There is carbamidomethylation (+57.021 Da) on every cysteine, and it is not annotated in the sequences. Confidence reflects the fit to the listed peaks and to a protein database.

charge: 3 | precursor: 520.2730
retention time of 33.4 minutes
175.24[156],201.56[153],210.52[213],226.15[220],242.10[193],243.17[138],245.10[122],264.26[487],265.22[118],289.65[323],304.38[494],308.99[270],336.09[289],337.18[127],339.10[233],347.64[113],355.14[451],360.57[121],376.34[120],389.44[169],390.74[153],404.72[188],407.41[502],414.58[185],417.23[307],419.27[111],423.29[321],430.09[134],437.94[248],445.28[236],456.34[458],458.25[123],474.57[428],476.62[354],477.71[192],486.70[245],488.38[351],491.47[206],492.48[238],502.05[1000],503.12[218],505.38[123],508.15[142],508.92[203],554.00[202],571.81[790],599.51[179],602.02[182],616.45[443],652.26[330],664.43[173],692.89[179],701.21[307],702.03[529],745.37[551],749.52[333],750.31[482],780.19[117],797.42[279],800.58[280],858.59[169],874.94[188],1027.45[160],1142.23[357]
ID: GVVTTENIEQAIER, 0.99
Modified residues: none | Molecular formula: C65H111N19O25 | Theoretical neutral mass: 1557.7999 Da | Intensity explained: 31% | Bonds covered: 12 of 13 | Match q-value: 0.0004 | Taxon: Anaerotignum neopropionicum | Specificity: one end was not made by the enzyme
Peak annotations:
  175.24 y1
  304.38 y2
  339.10 b4-H2O
  417.23 y3
  458.25 b5
  486.70 y8^2+
  488.38 y4
  571.81 b11^2+
  602.02 y10^2+
  616.45 y5
  652.26 y11^2+
  692.89 b13^2+ or y12-H2O^2+
  701.21 b7
  702.03 y12^2+
  745.37 y6
  858.59 y7

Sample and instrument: The study covers Acetobacterium wieringae and Anaerotignum neopropionicum DSM 3847. Cell pellets lysed in SDS buffer with sonication; 60 µg protein run shortly on SDS-PAGE, lane cut into four slices, reduced, alkylated, in-gel trypsin digested, C18 cleanup; nanoLC C18 reversed phase, LTQ-Orbitrap XL positive mode, data-dependent CID MS/MS, label-free quantitation. Recorded for this sample: strain: Acetobacterium wieringae strain JM + Anaerotignum neopropionicum DSM 3847; material: cell pellet; treatment: carbon monoxide with 20 mM acetate; medium: basal medium with 1 mM formate, 0.1 g/L yeast extract, 20 mM acetate, CO/N2/CO2 (50:30:20) headspace; time: day 15; extract: SDS lysate, in-gel trypsin digest; fraction: gel slice 2. Digestion enzyme: trypsin. These are CID spectra. Expect fragment mass errors of up to 0.5 m/z.